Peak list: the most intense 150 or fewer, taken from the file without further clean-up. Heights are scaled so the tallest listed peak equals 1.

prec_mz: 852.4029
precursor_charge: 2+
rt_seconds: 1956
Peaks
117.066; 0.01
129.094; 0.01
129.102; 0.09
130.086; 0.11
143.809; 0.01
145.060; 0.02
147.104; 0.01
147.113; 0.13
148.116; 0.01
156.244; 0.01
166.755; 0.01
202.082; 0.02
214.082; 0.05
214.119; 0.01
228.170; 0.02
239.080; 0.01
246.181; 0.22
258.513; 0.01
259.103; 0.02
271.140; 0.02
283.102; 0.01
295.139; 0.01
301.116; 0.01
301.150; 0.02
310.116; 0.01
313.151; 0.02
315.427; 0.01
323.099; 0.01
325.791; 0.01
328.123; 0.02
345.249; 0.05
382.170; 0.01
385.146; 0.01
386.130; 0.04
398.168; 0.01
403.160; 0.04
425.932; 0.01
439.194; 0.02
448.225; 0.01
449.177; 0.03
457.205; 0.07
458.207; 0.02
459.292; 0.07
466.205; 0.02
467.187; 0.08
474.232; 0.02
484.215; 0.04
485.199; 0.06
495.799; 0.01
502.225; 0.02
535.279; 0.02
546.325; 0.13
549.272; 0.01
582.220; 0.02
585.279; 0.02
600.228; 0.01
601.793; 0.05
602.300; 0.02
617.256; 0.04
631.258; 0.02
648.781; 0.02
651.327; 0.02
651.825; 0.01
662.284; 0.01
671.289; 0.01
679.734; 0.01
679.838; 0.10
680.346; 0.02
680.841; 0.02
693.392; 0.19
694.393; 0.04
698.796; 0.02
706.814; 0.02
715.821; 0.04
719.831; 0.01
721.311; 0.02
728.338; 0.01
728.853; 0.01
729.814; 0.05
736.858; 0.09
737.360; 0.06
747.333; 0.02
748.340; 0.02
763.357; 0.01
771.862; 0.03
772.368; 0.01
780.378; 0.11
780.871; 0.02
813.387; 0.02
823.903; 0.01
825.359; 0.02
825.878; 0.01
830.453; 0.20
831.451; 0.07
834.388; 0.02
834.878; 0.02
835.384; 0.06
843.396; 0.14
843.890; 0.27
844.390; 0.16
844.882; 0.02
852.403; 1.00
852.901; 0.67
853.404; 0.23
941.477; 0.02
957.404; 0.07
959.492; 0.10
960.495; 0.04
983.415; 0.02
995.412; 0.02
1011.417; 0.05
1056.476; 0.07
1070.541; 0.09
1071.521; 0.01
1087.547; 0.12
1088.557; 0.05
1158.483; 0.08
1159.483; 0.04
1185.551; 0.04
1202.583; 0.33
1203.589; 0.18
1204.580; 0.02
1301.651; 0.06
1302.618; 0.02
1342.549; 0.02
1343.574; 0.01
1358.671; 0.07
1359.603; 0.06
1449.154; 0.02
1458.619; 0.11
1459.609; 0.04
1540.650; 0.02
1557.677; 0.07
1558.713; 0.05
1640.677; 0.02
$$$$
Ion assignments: y_1 147.113; y_2 246.181; y_3 345.249; y_4 459.292; y_5 546.325; y_6 693.392; y_7 830.453; y_8 959.492; y_9 1087.547; y_10 1202.583; y_10^2 601.793; y_11 1301.651; y_11^2 651.327; y_12 1358.671; y_12^2 679.838; y_13^2 736.858; y_14^2 780.378; y_15^2 823.903; b_2 145.060; b_5 403.160; b_6 502.225; b_7 617.256; b_10 1011.417; b_11 1158.483; b_14 1458.619; b_14^2 729.814; b_15 1557.677; y_1-H2O 129.102; y_1-NH3 130.086; y_2-H2O 228.170; y_8-H2O 941.477; y_9-NH3 1070.541; y_9-H2O^2 535.279; y_10-NH3 1185.551; y_13-NH3^2 728.338; y_14-NH3^2 771.862; b_3-H2O 214.082; b_4-H2O 328.123; b_5-H2O 385.146; b_5-NH3 386.130; b_6-H2O 484.215; b_6-NH3 485.199; b_7-NH3 600.228; b_14-NH3^2 721.311; b_15-NH3 1540.650; a_2 117.066; a_6 474.232; a_10 983.415; parent-H2O^2 843.396; parent-NH3^2 843.890; parent^2 852.403; internal-SN 202.082; internal-NV 214.119; internal-SNG 259.103; internal-NGV 271.140; internal-SNV 301.150; y_1 M+1 148.116; y_10^2 M+1 602.300; y_11^2 M+1 651.825; y_12^2 M+1 680.346; y_6 M+1 694.393; y_13^2 M+1 737.360; y_14-NH3^2 M+1 772.368; y_7 M+1 831.451; parent-NH3^2 M+1 844.390; parent^2 M+1 852.901; parent^2 M+2 853.404; y_8 M+1 960.495; y_9 M+1 1088.557; b_11 M+1 1159.483; y_10 M+1 1203.589
Likeliest peptide: GSSNGVDQEHFSNVVK (confidence 99%)
Mods: none
Error: +0.1 ppm
Share of listed intensity explained: 83%
Backbone bonds with an ion: 15 of 15
Source protein: Tropomodulin-3 (TMOD3, Q9NYL9)
Species: Homo sapiens
Order not fixed by the main ion series: none

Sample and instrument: The sample comes from Homo sapiens. Fragmented by HCD.